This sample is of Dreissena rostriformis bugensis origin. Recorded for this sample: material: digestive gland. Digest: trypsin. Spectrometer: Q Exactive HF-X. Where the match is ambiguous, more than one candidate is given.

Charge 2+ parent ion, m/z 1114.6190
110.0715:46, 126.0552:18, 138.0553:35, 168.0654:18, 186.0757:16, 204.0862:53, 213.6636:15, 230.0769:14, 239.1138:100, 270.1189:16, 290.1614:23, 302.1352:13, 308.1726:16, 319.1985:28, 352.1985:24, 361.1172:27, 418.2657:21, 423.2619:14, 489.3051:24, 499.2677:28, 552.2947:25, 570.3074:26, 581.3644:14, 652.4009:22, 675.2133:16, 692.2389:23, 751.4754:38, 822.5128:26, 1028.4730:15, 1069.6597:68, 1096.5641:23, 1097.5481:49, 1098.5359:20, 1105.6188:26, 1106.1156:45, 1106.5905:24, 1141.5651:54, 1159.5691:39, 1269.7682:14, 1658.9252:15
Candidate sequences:
1. HTIFASNTSSIPIKEIAVATK: 90%
Monoisotopic mass: 2227.2212 Da
Intensity explained: 56%
Bonds covered: 9 of 20
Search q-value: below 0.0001
Protein: Hydroxyacyl-coenzyme A dehydrogenase, mitochondrial (DPMN_035721, A0A9D4RN86)
Protein positions: 136-156
Residues the ladder does not order: H1-T2, S6-S9, S10-I11, P12-I16, A19-K21
What each peak is:
110.0715:46 imm. H, 126.0552:18 n/a, 138.0553:35 n/a, 168.0654:18 n/a, 186.0757:16 n/a, 204.0862:53 n/a, 213.6636:15 n/a, 230.0769:14 n/a, 239.1138:100 b2, 270.1189:16 n/a, 290.1614:23 n/a, 302.1352:13 n/a, 308.1726:16 n/a, 319.1985:28 y3, 352.1985:24 b3, 361.1172:27 n/a, 418.2657:21 y4, 423.2619:14 n/a, 489.3051:24 y5, 499.2677:28 b4, 552.2947:25 b5-18, 570.3074:26 b5, 581.3644:14 PIKEI internal, 652.4009:22 PIKEIA internal, 675.2133:16 n/a, 692.2389:23 n/a, 751.4754:38 n/a, 822.5128:26 n/a, 1028.4730:15 b10-18, 1069.6597:68 y10, 1096.5641:23 n/a, 1097.5481:49 n/a, 1098.5359:20 n/a, 1105.6188:26 parent-18(2+), 1106.1156:45 parent-17(2+), 1106.5905:24 n/a, 1141.5651:54 b11-18, 1159.5691:39 b11, 1269.7682:14 y12, 1658.9252:15 y16